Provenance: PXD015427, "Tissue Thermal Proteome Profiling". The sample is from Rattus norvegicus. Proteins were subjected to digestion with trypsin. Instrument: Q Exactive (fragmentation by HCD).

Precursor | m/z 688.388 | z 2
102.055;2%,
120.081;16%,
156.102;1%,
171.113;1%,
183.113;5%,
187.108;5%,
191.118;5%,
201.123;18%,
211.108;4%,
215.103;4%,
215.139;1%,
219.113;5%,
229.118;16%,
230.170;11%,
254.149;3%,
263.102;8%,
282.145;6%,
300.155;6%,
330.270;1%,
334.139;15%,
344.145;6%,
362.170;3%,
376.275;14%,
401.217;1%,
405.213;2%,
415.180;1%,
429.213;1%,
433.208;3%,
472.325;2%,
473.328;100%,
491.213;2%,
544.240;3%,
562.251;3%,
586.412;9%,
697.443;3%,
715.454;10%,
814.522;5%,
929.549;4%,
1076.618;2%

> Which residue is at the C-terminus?
Lysine, symbol K.

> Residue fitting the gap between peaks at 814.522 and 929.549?
It works out to 115.027, which fits aspartate (D) (residue mass 115.027).

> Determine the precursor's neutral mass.
The m/z less the proton mass (1.00728), all multiplied by 2, is 1374.761 Da.

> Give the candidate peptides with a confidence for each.
EVAFDVEIPK[TMT6plex]
Conf.: 99%
Runners-up: n/a

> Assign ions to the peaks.
y1 (376.275) | y2 (473.328) | y3 (586.412) | y4 (715.454) | y5 (814.522) | y6 (929.549) | y7 (1076.618) | b2 (229.118) | b3 (300.155) | b5 (562.251) | y4-H2O (697.443) | b2-H2O (211.108) | b3-H2O (282.145) | b4-H2O (429.213) | b5-H2O (544.240) | a1 (102.055) | a2 (201.123) | internal VA (171.113) | internal DV-CO (187.108) | internal AF-CO (191.118) | internal DV (215.103) | internal AF (219.113) | internal FD (263.102) | internal AFD (334.139) | internal DVE (344.145) | internal FDV (362.170) | internal VAFD (433.208) | internal FDVE (491.213) | immonium F (120.081) | cleaved tag (230.170)

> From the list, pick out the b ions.
b2, b3 and b5.

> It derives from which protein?
Inter-alpha-trypsin inhibitor heavy chain H1 (Itih1, B2RYM3), residues 78 to 87 (other genes whose proteins hold it: 1).

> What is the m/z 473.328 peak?
That peak, m/z 473.328, is y2: the last 2 residues (PK), charge 1+.

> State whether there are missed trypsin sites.
Zero missed sites.